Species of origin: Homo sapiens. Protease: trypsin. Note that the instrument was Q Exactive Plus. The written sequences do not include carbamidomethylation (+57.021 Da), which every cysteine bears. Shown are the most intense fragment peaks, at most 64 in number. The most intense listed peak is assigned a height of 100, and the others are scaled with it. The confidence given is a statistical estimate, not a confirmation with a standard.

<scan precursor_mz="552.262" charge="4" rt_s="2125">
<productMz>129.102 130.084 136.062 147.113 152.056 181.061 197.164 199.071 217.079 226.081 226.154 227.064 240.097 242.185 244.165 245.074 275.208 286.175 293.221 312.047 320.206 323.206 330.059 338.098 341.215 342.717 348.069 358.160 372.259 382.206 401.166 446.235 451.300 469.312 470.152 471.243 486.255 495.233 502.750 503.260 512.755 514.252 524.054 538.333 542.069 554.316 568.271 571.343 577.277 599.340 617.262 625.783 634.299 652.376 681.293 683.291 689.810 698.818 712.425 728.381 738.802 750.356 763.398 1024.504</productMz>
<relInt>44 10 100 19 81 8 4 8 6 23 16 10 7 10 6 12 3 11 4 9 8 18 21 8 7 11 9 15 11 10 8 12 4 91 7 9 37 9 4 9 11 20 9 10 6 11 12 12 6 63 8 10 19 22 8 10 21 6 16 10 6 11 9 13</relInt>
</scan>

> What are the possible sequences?
LKEDILENEDEQNS(ph)PPKK, probability 99%

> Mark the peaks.
147.113 y1; 275.208 y2; 372.259 y3; 469.312 y4; 750.356 y6; 683.291 y11(2+); 242.185 b2; 486.255 b4; 599.340 b5; 712.425 b6; 129.102 y1-H2O; 451.300 y4-H2O; 538.333 y5-H3PO4; 652.376 y6-H3PO4; 495.233 y8-H2O(2+); 1024.504 y9-H3PO4; 512.755 y9-H3PO4(2+); 577.277 y10-H3PO4(2+); 617.262 y10-H2O(2+); 634.299 y11-H3PO4(2+); 698.818 y12-H3PO4(2+); 738.802 y12-H2O(2+); 571.343 a5; 323.206 int PPK; 358.160 int EDI; 471.243 int EDIL

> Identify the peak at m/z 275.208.
The ion at m/z 275.208 is y2, corresponding to the last 2 residues (KK), charge 1+.

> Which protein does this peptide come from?
Sister chromatid cohesion protein PDS5 homolog B (PDS5B, Q9NTI5), residues 1270 to 1287.

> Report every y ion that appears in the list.
y1, y2, y3, y4, y6 and y11.